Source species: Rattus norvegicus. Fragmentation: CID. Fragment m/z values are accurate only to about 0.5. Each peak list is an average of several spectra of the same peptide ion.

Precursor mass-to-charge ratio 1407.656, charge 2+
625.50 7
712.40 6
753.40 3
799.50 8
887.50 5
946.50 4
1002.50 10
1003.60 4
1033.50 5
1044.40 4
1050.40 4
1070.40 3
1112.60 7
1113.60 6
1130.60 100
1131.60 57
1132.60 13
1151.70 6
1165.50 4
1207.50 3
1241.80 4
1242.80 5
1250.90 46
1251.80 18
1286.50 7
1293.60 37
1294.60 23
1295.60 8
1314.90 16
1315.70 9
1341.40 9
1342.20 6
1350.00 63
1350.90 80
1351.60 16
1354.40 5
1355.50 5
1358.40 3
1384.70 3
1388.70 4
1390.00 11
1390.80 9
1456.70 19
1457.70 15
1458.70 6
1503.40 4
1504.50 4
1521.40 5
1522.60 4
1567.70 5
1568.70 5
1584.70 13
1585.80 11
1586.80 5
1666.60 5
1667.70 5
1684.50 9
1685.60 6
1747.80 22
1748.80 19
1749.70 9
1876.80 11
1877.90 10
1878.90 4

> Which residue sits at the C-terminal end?
K (lysine).

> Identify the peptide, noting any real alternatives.
DAGAPTYVYEYQYYPSFSSPQRPK - 0.99

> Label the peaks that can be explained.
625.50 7 y5
712.40 6 y6
753.40 3 none
799.50 8 y7
887.50 5 none
946.50 4 y8
1002.50 10 none
1003.60 4 none
1033.50 5 y9
1044.40 4 none
1050.40 4 b10-17
1070.40 3 none
1112.60 7 y10-18
1113.60 6 none
1130.60 100 y10
1131.60 57 y10 iso1
1132.60 13 none
1151.70 6 y18^2
1165.50 4 none
1207.50 3 none
1241.80 4 none
1242.80 5 none
1250.90 46 y20^2
1251.80 18 none
1286.50 7 none
1293.60 37 y11
1294.60 23 y11 iso1
1295.60 8 none
1314.90 16 y22^2
1315.70 9 none
1341.40 9 none
1342.20 6 none
1350.00 63 y23^2
1350.90 80 none
1351.60 16 none
1354.40 5 none
1355.50 5 none
1358.40 3 b12
1384.70 3 none
1388.70 4 none
1390.00 11 none
1390.80 9 none
1456.70 19 y12
1457.70 15 y12 iso1
1458.70 6 none
1503.40 4 none
1504.50 4 b13-17
1521.40 5 none
1522.60 4 none
1567.70 5 y13-17
1568.70 5 y13-17 iso1
1584.70 13 y13
1585.80 11 y13 iso1
1586.80 5 none
1666.60 5 b14-18
1667.70 5 none
1684.50 9 none
1685.60 6 none
1747.80 22 y14
1748.80 19 y14 iso1
1749.70 9 none
1876.80 11 y15
1877.90 10 y15 iso1
1878.90 4 none

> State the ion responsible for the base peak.
Ion: y10. m/z: 1130.60. Corresponds to the last 10 residues (PSFSSPQRPK), charge 1+.

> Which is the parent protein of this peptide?
Liver carboxylesterase B-1 (Q63010), residues 437 to 460.